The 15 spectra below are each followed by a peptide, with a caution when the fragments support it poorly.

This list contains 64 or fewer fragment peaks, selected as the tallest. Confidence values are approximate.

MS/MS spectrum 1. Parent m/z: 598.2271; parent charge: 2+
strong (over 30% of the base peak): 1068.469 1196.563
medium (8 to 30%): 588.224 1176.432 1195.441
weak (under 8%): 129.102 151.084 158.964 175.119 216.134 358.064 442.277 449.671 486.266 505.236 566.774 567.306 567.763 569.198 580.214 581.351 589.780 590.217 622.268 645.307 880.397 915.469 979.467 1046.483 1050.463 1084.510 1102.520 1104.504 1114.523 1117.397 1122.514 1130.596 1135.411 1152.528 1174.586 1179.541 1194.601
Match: not identified

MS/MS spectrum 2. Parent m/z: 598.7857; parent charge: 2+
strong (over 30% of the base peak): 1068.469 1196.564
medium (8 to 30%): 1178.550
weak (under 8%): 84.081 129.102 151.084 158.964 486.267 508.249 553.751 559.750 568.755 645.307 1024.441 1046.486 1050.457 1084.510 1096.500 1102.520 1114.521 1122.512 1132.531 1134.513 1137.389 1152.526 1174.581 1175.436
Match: no peptide assigned

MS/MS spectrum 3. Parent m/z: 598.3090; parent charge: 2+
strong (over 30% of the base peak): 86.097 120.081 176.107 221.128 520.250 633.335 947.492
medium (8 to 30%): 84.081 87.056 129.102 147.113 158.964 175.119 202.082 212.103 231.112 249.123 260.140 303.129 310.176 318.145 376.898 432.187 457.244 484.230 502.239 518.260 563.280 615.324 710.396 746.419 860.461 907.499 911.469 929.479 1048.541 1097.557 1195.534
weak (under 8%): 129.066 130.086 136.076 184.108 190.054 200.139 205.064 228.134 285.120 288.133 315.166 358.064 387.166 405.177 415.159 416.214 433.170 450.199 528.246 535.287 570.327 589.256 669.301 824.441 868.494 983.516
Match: not identified

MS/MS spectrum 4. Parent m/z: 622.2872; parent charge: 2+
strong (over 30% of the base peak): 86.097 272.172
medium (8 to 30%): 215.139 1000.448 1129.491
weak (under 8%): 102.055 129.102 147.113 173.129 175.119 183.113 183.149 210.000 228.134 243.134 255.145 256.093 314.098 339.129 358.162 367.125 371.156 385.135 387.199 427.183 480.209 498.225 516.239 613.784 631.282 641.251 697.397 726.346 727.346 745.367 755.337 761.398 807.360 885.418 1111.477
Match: no peptide assigned

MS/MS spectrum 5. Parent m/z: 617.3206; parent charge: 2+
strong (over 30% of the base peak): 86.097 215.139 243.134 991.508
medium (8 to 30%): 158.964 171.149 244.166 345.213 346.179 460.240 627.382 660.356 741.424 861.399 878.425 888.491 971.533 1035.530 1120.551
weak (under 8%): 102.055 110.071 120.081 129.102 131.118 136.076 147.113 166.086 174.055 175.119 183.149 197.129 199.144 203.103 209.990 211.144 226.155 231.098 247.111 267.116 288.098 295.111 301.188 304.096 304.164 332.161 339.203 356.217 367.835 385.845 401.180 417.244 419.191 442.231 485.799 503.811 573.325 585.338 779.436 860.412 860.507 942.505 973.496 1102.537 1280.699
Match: not identified

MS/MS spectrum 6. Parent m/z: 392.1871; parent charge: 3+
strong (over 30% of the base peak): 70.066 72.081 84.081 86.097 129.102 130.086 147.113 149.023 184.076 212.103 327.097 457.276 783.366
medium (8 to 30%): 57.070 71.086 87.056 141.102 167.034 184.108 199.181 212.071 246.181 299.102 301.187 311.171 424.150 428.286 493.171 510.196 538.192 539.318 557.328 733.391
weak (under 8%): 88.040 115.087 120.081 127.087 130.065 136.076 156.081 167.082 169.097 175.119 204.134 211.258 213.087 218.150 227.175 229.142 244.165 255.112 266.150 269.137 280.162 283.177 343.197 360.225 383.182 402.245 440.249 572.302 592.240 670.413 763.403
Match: unknown

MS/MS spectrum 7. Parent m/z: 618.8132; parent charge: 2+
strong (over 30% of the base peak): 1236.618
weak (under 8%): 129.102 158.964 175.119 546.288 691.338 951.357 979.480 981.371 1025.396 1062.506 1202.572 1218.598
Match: EREYEIIER
P(correct): 60%
Matched peaks: 1236.618 = p, 175.119 = y1, 1062.506 = b8

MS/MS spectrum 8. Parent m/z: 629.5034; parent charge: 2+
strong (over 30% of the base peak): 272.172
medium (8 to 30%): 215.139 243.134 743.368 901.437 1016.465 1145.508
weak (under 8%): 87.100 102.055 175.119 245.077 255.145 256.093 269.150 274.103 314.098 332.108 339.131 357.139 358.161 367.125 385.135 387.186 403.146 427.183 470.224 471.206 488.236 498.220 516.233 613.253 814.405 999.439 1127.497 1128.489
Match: unknown

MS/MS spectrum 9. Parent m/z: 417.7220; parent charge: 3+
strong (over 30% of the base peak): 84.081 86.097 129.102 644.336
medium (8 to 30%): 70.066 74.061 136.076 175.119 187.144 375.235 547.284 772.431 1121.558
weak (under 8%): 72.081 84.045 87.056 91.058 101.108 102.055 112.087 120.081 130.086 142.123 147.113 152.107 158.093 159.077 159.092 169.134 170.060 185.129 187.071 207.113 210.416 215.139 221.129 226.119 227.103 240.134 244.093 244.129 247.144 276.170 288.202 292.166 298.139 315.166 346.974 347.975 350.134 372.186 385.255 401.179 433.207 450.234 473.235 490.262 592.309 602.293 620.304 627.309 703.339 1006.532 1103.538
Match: unassigned

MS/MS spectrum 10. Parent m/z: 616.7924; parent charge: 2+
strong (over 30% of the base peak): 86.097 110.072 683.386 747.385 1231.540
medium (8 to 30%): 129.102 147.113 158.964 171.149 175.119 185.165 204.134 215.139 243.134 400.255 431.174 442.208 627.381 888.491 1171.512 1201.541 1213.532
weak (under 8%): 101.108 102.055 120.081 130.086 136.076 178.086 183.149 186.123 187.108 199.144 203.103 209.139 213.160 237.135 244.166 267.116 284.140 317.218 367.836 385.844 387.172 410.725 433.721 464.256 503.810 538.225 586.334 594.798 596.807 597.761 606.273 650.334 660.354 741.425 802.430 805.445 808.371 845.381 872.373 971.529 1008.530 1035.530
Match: unidentified

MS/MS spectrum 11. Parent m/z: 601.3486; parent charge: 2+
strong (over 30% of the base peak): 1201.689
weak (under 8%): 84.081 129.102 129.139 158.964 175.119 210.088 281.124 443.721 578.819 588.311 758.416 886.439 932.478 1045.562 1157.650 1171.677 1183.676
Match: KINTIAGIESR
P(correct): 60%
Matched peaks: 1201.689 = p, 84.081 = imm(K-NH3), 175.119 = y1

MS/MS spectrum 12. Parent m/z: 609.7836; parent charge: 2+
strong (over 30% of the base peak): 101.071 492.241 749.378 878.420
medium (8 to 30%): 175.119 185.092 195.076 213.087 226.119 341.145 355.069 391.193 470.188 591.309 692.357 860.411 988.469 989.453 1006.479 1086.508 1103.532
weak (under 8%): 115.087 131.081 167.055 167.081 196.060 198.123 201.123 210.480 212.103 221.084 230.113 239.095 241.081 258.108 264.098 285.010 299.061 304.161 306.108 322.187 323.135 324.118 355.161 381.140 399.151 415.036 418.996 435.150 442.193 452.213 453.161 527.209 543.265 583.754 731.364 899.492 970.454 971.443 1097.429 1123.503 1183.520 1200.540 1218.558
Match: [Gln->pyro-Glu]-QENDDGKSKSK
P(correct): 50%
Matched peaks: 101.071 = imm(Q), 213.087 = a2, 1218.558 = p, 241.081 = b2

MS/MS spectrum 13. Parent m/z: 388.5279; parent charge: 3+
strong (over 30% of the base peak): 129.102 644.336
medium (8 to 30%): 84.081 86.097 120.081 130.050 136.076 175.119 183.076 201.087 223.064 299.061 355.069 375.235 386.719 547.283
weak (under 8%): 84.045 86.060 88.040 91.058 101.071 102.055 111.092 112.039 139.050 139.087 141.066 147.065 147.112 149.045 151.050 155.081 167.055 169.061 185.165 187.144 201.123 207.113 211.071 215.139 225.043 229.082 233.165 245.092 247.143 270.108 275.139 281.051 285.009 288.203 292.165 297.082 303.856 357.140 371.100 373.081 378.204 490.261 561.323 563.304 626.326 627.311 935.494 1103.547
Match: no reliable match

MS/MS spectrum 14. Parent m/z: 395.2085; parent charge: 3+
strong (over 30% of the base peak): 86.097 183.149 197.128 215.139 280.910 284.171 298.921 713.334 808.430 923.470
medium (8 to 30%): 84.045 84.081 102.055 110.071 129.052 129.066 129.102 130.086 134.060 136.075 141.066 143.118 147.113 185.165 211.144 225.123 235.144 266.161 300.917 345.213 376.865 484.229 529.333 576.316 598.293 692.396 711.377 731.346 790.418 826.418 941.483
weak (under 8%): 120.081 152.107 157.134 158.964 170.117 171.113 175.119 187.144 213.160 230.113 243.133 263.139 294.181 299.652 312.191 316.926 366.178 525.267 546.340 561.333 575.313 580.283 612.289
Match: no peptide assigned

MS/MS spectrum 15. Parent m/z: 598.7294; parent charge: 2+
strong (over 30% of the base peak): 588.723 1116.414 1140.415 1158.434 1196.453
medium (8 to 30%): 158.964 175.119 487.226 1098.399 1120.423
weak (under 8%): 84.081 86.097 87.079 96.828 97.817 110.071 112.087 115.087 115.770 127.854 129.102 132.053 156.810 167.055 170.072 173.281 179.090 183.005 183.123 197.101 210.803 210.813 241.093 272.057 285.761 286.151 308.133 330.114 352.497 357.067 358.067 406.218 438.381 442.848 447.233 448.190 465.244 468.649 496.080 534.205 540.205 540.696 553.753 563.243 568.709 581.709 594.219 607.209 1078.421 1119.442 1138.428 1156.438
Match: unidentified

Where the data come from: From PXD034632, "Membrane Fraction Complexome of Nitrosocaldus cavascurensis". Sample source (organism): Candidatus Nitrosocaldus cavascurensis. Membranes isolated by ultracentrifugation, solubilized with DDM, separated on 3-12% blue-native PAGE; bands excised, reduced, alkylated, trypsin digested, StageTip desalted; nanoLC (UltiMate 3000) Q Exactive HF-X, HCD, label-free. The peptides result from digestion with trypsin. These are deconvoluted peaks, so an ion of higher charge, the precursor included, can appear at its 1+ m/z.